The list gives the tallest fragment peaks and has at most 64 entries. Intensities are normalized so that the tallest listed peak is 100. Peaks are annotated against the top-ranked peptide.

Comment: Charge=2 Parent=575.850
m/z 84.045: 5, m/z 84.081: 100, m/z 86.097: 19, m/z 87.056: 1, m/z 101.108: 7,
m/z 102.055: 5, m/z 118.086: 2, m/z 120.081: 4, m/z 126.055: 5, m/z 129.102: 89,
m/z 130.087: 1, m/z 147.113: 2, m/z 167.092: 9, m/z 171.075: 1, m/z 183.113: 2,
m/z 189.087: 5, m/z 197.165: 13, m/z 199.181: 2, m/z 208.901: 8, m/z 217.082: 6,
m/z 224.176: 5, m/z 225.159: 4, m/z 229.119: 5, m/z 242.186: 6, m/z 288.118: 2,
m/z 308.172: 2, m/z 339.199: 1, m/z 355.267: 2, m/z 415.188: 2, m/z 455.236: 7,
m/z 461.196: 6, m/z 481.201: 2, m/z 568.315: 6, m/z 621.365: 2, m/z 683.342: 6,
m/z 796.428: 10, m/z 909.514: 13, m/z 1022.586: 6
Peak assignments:
147.113 → y1 +K
455.236 → y3 +H[Carbamidomethyl]N
568.315 → y4 +L
683.342 → y5 +D
796.428 → y6 +L
909.514 → y7 +I
1022.586 → y8 +L
242.186 → b2 +KL
355.267 → b3 +I
129.102 → y1-H2O
130.087 → y1-NH3
224.176 → b2-H2O
225.159 → b2-NH3
101.108 → a1
84.081 → immonium K-NH3
86.097 → immonium L/I
87.056 → immonium N
Proposed peptide: KLILDLH[Carbamidomethyl]NK
Match confidence: moderate
Precursor neutral mass: 1149.685 Da

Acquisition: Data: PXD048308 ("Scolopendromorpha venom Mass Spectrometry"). About 5 ug whole venom digested with an all-in-one trypsin kit, spiked with digested E. coli standard proteins; nanoLC C18 60 min gradient, Q Exactive HF data-dependent top-20 HCD, positive mode. Recorded for this sample: organism: Hemiscolopendra marginata; material: whole venom; extract: tryptic digest with spiked E. coli protein standards. Proteins were proteolysed with trypsin. The instrument in this experiment was Q Exactive HF.